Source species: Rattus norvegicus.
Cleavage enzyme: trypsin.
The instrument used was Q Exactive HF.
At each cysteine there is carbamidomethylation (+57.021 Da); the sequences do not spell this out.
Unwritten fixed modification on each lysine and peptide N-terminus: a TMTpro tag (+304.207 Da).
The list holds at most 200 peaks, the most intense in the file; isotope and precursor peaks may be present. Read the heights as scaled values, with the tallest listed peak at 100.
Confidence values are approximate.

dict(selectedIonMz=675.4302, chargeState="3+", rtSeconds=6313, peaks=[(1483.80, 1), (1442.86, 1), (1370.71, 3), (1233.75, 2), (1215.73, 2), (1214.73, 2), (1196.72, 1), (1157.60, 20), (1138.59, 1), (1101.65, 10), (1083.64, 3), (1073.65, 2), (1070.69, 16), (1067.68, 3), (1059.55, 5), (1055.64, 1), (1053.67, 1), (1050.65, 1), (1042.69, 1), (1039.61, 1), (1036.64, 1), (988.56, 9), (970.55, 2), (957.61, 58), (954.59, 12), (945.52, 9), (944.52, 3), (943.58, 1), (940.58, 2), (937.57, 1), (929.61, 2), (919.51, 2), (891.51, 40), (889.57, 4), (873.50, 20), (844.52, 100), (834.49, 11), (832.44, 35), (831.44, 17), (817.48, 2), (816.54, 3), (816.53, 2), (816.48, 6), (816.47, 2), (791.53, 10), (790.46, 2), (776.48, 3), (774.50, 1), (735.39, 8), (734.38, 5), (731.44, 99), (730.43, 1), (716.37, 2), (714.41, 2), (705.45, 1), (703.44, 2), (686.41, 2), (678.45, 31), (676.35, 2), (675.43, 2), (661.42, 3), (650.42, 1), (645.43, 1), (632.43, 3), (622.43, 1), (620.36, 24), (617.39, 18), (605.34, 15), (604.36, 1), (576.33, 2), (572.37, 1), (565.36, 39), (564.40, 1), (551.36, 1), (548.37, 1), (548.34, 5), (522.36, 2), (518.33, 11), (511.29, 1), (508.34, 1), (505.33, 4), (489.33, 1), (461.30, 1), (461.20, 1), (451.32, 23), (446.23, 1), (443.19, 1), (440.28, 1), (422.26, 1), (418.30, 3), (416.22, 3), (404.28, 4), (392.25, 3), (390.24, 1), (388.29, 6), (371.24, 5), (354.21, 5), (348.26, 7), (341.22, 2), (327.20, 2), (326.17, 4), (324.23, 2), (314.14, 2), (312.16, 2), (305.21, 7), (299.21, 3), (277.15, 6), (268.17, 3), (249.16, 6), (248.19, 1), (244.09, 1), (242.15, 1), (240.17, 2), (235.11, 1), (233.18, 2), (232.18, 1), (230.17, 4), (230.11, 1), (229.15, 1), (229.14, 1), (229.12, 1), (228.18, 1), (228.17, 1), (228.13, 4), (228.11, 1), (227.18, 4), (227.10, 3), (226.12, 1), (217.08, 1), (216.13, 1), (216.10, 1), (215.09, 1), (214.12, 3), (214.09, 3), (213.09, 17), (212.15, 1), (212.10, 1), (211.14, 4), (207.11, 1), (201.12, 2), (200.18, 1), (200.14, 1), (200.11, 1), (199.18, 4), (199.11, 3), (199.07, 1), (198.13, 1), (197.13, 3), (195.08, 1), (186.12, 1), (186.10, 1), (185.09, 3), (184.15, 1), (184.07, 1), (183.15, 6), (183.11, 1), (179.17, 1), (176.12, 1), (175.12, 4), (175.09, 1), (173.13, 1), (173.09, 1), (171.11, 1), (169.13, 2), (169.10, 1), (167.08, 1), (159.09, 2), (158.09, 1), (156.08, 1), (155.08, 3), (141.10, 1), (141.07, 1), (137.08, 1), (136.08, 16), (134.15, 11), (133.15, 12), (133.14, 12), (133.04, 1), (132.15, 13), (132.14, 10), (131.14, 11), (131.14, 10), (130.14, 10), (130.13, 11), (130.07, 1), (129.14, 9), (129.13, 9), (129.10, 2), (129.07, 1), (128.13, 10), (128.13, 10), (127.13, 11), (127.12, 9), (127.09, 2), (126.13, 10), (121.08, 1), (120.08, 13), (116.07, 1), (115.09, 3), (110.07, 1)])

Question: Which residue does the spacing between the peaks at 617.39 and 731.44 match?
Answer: They sit 114.05 apart, and that matches asparagine (N) (residue mass 114.04).

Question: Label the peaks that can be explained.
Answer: tag reporter (126.13) | tag reporter (127.12) | tag reporter (127.13) | tag reporter (128.13) | tag reporter (128.13) | tag reporter (129.13) | tag reporter (129.14) | tag reporter (130.13) | tag reporter (130.14) | tag reporter (131.14) | tag reporter (131.14) | tag reporter (132.14) | tag reporter (132.15) | tag reporter (133.14) | tag reporter (133.15) | tag reporter (134.15) | imm. Y (136.08) | imm. Y isotope (137.08) | int NV-CO (186.12) | int LL-CO (199.18) | int NL-CO (200.14) | int LL-CO isotope (200.18) | int NV (214.12) | int LL (227.18) | int NL (228.13) | int IY-CO (249.16) | int IY (277.15) | whole tag (305.21) | int VNL (327.20) | int NLL (341.22) | int LIY (390.24) | b1 (404.28) | y1 (451.32) | b2 (518.33) | y2-NH3 (548.34) | y2 (565.36) | b3 (617.39) | y3-NH3 (661.42) | parent^3+ (675.43) | y3 (678.45) | a4 (703.44) | b4-NH3 (714.41) | b4 (731.44) | y4-NH3 (774.50) | y4 (791.53) | a5 (816.53) | b5 (844.52) | a6 (929.61) | y5-NH3 (937.57) | b6-NH3 (940.58) | y5 (954.59) | b6 (957.61) | a7 (1042.69) | y6-NH3 (1050.65) | b7-NH3 (1053.67) | y6 (1067.68) | b7 (1070.69) | b8-H2O (1215.73) | b8 (1233.75)

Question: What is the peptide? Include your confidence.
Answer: VNVNLLIYLLNK, probability 99%

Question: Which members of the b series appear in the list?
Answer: b1, b2, b3, b4, b5, b6, b7 and b8.